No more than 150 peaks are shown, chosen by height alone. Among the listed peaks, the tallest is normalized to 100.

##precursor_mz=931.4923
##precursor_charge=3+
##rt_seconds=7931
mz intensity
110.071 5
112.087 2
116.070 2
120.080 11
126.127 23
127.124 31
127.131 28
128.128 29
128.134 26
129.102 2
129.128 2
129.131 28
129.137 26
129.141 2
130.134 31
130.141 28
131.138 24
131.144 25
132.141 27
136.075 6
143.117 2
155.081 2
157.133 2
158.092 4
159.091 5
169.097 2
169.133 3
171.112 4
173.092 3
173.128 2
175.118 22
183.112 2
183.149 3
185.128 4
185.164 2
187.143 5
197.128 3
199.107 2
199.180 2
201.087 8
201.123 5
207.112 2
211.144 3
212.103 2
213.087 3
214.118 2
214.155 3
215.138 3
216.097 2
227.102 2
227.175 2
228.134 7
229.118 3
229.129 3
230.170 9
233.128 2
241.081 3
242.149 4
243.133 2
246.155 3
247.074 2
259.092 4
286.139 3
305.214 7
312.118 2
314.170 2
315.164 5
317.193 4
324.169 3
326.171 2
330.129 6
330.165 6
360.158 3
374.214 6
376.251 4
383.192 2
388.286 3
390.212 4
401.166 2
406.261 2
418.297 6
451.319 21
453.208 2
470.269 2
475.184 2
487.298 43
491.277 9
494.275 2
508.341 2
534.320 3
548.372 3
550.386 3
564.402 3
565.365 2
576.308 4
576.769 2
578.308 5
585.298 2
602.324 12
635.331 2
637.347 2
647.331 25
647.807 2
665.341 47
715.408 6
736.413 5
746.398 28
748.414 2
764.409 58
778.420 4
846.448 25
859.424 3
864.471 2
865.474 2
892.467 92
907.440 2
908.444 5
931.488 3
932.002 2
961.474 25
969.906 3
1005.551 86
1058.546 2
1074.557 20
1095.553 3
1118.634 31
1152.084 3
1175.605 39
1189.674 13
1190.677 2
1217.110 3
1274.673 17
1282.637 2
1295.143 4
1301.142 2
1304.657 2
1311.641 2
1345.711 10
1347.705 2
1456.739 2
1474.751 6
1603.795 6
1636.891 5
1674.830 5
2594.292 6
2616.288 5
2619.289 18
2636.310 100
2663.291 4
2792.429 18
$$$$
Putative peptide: (+304.21)-ADSSVQLLAEEAVTLDMLDLGAAR
Estimated confidence: confident, 99%
Molecular formula: C113[13C]7H203N29[15N]2O42S | Cleavages seen: 23 of 23 | Protein: ATP synthase F(1) complex subunit delta, mitochondrial (Atp5f1d, Q9D3D9) | Location: 108-131 | Taxon: Mus musculus | Observed mass: 2791.455 Da | Order not shown by the fragments: none
Marked peaks:
- 112.09: Imm-R-NH3
- 126.13: reporter ion
- 127.12: reporter ion
- 127.13: reporter ion
- 128.13: reporter ion
- 128.13: reporter ion
- 129.13: reporter ion
- 129.13: reporter ion
- 129.14: reporter ion
- 129.14: reporter ion
- 130.13: reporter ion
- 130.14: reporter ion
- 131.14: reporter ion
- 131.14: reporter ion
- 132.14: reporter ion
- 143.12: int. AV-CO
- 157.13: int. LA-CO
- 158.09: y1-NH3
- 171.11: int. AV
- 173.09: int. AE-CO
- 173.13: int. VT-CO
- 175.12: y1
- 183.11: int. VT-H2O
- 185.13: int. LA
- 187.14: int. TL-CO
- 197.13: int. TL-H2O
- 199.18: int. LL-CO
- 201.09: int. AE
- 201.12: int. VT
- 214.16: int. QL-CO
- 215.14: int. TL
- 227.18: int. LL
- 228.13: int. VQ
- 229.12: int. LD
- 229.13: y2-NH3
- 241.08: int. EE-H2O
- 242.15: int. QL
- 246.16: y2
- 247.07: int. DM
- 259.09: int. EE
- 286.14: int. DLG
- 305.21: cleaved tag
- 312.12: int. AEE-H2O
- 314.17: int. LAE
- 315.16: int. SVQ
- 317.19: y3
- 330.13: int. AEE
- 330.17: int. TLD
- 360.16: int. LDM
- 374.21: y4
- 376.25: b1
- 401.17: int. AEEA
- 470.27: y5-NH3
- 475.18: int. DMLD
- 487.30: y5
- 491.28: b2
- 578.31: b3
- 585.30: y6-NH3
- 602.32: y6
- 637.35: a4
- 647.33: b4-H2O
- 665.34: b4
- 715.41: y7
- 736.41: a5
- 746.40: b5-H2O
- 764.41: b5
- 846.45: y8
- 864.47: a6
- 865.47: a6 M+1
- 892.47: b6
- 931.49: prec+++
- 961.47: y9
- 1005.55: b7
- 1074.56: y10
- 1118.63: b8
- 1175.61: y11
- 1189.67: b9
- 1190.68: b9 M+1
- 1274.67: y12
- 1345.71: y13
- 1456.74: y14-H2O
- 1474.75: y14
- 1603.80: y15
- 1674.83: y16

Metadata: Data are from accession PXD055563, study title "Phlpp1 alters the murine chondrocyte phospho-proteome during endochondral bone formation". Sample species: Mus musculus. Recorded for this sample: material: chondrocytes; extract: total protein (unenriched); fraction: 10. Cleavage enzyme: trypsin. MS used: Orbitrap Fusion Lumos.